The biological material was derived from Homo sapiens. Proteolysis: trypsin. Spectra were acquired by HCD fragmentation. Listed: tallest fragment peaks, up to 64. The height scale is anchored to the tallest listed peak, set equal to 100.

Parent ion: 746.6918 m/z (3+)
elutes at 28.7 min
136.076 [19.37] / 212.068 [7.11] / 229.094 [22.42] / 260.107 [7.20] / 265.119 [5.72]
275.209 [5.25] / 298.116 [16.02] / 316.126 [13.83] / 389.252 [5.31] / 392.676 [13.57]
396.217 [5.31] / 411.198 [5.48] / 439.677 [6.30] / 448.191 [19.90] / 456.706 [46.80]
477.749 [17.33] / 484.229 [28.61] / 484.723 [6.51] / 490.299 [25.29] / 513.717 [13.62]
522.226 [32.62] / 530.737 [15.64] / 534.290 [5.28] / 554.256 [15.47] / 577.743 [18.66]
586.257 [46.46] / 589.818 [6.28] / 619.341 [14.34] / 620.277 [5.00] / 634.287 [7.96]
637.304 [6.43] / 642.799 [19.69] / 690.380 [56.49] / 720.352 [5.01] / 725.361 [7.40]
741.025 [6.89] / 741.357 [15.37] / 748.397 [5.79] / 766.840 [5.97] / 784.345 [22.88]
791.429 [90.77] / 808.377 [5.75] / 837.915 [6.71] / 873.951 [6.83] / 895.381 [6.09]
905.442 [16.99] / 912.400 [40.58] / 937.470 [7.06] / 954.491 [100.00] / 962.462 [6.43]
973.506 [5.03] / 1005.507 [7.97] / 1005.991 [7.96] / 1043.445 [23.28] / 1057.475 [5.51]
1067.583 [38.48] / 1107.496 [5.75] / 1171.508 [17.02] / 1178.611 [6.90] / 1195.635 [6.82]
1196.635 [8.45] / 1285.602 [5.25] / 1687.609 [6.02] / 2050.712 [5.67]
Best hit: NNSIHAM(ox)QMQLYTAETNKK (0.99)
Chemical formula: C93H152N28O32S2
Precursor error: -1.5 ppm
Share of listed intensity explained: 84%
Backbone bonds with an ion: 15 of 18
From protein: Zinc finger protein 114 (ZNF114, Q8NC26)
Location: 259-277
Neutral mass: 2237.054 Da
Residues the ladder does not order: H5-A6
Interpreted peaks:
136.076  immonium Y
212.068  b2-NH3
229.094  b2
260.107  int(QM)
265.119  int(YT)
275.209  y2
298.116  b3-H2O
316.126  b3
389.252  y3
392.676  b7++
396.217  y7++
411.198  b4-H2O
448.191  b8-NH3++
456.706  b8++
477.749  y8++
490.299  y4
513.717  b9-NH3++
522.226  b9++
534.290  y9++
577.743  b10-NH3++
586.257  b10++
619.341  y5
620.277  b6-NH3
634.287  b11-NH3++
637.304  b6
642.799  b11++
690.380  y6
725.361  prec-CH4SO+++
741.025  prec-NH3+++
741.357  prec-NH3+++ isotope
784.345  b7
791.429  y7
895.381  b8-NH3
905.442  y15++
912.400  b8
937.470  y8-NH3
954.491  y8
1005.507  y17++
1043.445  b9
1067.583  y9
1171.508  b10
1178.611  y10-NH3
1195.635  y10
1196.635  y10 isotope